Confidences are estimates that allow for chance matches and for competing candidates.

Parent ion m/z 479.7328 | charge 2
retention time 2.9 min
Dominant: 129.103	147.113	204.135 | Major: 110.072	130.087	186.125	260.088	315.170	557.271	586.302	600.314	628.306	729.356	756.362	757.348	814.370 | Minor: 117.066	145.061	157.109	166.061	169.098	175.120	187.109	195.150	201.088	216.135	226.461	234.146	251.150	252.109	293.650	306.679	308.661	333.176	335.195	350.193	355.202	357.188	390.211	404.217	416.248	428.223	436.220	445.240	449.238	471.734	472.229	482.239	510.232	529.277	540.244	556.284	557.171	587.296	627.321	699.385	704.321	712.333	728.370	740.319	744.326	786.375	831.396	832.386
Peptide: SGDIHNTSK
How sure: firm
Modifications: none
Formula: C38H63N13O16
Error: -0.5 ppm
Share of listed intensity explained: 37%
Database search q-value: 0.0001
Interpreted peaks:
| m/z | ion |
|---|---|
| 147.113 | y1 |
| 234.146 | y2 |
| 335.195 | y3 |
| 449.238 | y4 |
| 586.302 | y5 |
| 293.650 | y5^2 |
| 699.385 | y6 |
| 350.193 | y6^2 |
| 436.220 | y8^2 |
| 145.061 | b2 |
| 260.088 | b3 |
| 510.232 | b5 |
| 129.103 | y1-H2O |
| 130.087 | y1-NH3 |
| 216.135 | y2-H2O |
| 117.066 | a2 |
| 482.239 | a5 |
| 110.072 | H immonium |

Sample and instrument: The peptides result from digestion with trypsin. Fragmentation was done with HCD.